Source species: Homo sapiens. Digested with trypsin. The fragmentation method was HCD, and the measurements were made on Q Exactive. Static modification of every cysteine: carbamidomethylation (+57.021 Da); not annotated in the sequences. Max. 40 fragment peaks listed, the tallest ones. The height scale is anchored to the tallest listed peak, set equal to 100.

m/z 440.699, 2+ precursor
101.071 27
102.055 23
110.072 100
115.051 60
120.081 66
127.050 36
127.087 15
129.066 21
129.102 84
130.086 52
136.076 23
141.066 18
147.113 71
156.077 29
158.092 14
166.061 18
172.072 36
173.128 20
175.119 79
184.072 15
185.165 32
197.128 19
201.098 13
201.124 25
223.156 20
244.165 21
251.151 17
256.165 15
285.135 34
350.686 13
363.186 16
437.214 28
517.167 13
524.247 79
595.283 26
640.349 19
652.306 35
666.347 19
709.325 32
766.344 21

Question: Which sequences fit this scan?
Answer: GGGGGASFDR 99%

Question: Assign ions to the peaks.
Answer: {"b2": 115.05, "F immonium": 120.08, "y1-NH3": 158.09, "b3": 172.07, "y1": 175.12, "y3": 437.21, "y4": 524.25, "y5": 595.28, "y6": 652.31, "y7": 709.33, "y8": 766.34}

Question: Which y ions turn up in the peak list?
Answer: y1, y3, y4, y5, y6, y7 and y8.

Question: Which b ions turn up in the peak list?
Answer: b2 and b3.